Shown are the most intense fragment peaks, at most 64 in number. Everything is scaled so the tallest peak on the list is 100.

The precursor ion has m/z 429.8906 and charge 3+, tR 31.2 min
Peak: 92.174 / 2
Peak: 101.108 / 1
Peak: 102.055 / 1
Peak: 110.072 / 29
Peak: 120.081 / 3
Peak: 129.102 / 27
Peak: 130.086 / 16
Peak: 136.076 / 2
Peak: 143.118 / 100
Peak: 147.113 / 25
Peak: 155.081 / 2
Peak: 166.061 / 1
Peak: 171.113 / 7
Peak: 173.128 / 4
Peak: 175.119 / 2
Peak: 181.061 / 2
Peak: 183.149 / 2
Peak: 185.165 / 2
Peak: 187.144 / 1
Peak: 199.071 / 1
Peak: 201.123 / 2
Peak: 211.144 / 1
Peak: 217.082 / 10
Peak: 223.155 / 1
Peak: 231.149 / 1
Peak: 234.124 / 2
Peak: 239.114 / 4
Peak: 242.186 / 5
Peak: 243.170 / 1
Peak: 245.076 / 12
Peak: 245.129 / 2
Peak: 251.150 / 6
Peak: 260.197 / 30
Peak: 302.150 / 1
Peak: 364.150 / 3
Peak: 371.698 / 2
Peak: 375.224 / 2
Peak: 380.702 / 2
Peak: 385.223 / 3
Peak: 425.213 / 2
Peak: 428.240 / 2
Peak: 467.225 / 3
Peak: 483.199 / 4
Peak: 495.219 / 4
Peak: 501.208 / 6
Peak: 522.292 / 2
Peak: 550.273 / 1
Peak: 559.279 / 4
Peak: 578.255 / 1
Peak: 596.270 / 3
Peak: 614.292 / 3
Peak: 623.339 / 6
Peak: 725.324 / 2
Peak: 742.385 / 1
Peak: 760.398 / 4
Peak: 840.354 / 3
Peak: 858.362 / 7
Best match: GIDELHTFDLK [confident]
Modifications: none; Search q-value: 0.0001; Protein match: N-succinylarginine dihydrolase (astB, B6EQ59); Residues: 347-357; Residues whose order the peaks leave open: G1-I2, D3-L5
Peak labels: a2 (143.118), y2 (260.197), imm H (110.072), y1-H2O (129.102), y1 (147.113), y1-NH3 (130.086), internal DE (245.076), internal DE-CO (217.082), b2 (171.113), y5 (623.339), internal LH (251.150), internal HTFD (501.208), y2-H2O (242.186), y6 (760.398), internal DELH (495.219), y9++ (559.279), internal HT (239.114), internal TFD (364.150), imm F (120.081), y6++ (380.702), y6-H2O++ (371.698), y3 (375.224), y7-H2O++ (428.240), y4 (522.292), internal LH-CO (223.155), y2-NH3 (243.170), imm K (101.108), imm E (102.055), y9-H2O++ (550.273), y6-H2O (742.385)

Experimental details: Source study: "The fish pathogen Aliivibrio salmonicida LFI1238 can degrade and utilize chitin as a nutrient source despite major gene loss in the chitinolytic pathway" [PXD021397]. Derived from Aliivibrio salmonicida LFI1238. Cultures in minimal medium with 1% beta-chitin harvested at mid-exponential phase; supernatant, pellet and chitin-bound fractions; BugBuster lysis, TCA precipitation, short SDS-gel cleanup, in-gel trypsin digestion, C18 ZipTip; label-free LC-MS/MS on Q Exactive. Experimental condition: strain: LFI1238; medium: minimal medium with 1% beta-chitin as sole carbon source; time: mid-exponential phase. Digestion protease: trypsin. Instrument = Q Exactive; fragmentation = HCD.